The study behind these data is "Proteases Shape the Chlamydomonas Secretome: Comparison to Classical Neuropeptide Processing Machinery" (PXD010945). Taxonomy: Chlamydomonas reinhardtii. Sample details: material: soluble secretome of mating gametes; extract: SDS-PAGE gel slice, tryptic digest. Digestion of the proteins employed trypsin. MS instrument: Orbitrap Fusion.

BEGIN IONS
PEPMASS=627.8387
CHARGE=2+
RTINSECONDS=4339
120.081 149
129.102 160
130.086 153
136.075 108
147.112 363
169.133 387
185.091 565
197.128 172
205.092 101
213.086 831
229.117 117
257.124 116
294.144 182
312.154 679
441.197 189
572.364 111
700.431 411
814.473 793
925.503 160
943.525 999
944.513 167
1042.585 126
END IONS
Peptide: DPVENAGAQLIK 0.90
Modified residues: none
Chemical formula: C54H91N15O19
Theoretical neutral mass: 1253.6616 Da
Cleavages seen: 5 of 11
Neutral mass: 1253.663 Da
Peak identities: 147.112 is y1+ | 700.431 is y7+ | 814.473 is y8+ | 943.525 is y9+ | 1042.585 is y10+ | 213.086 is b2+ | 312.154 is b3+ | 441.197 is b4+ | 129.102 is y1-H2O+ | 130.086 is y1-NH3+ | 925.503 is y9-H2O+ | 294.144 is b3-H2O+ | 185.091 is a2+ | 169.133 is int PV-CO | 197.128 is int PV | 229.117 is int VE | 257.124 is int GAQ